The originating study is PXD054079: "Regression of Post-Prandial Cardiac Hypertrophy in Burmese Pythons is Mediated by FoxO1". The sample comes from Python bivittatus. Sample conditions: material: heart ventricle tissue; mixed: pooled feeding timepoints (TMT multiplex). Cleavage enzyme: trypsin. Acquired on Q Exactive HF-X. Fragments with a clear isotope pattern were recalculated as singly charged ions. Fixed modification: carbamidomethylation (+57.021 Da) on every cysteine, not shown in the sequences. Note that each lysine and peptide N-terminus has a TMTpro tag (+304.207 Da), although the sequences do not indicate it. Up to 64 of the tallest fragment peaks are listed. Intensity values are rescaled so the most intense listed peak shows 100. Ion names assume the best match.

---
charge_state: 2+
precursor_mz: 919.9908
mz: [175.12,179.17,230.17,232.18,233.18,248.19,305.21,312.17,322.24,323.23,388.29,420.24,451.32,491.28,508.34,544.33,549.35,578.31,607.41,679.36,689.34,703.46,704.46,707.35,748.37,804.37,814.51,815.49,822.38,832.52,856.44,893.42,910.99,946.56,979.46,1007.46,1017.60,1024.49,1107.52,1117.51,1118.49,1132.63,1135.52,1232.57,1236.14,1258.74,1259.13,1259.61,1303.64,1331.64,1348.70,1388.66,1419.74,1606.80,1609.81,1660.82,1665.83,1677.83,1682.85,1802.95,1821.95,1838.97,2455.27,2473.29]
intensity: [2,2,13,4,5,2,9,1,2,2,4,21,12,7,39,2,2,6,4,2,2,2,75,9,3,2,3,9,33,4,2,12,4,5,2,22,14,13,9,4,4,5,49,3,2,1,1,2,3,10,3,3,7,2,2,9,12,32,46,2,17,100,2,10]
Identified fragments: y1 451.32; y2 508.34; y3 607.41; y4 704.46; y5 832.52; y6 946.56; y7 1017.60; y8 1132.63; y10 1348.70; y11 1419.74; b1 420.24; b2 491.28; b3 578.31; b4 707.35; b5 822.38; b6 893.42; b7 1007.46; b8 1135.52; b9 1232.57; b10 1331.64; b11 1388.66; y5-NH3 815.49; b4-H2O 689.34; b5-H2O 804.37; b8-H2O 1117.51; b8-NH3 1118.49; a4 679.36; a7 979.46; a8 1107.52; a10 1303.64; prec-H2O^2+ 910.99; prec 1838.97; tag ion 305.21
Sequences that fit: {"DASEDANQPVGK": "high"}
Modifications: only the fixed ones | Calculated monoisotopic mass: 1837.9667 Da | Precursor error: +0.2 ppm | Share of listed intensity explained: 71% | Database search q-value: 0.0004 | Precursor neutral mass: 1837.967 Da | Residues whose order the peaks leave open: none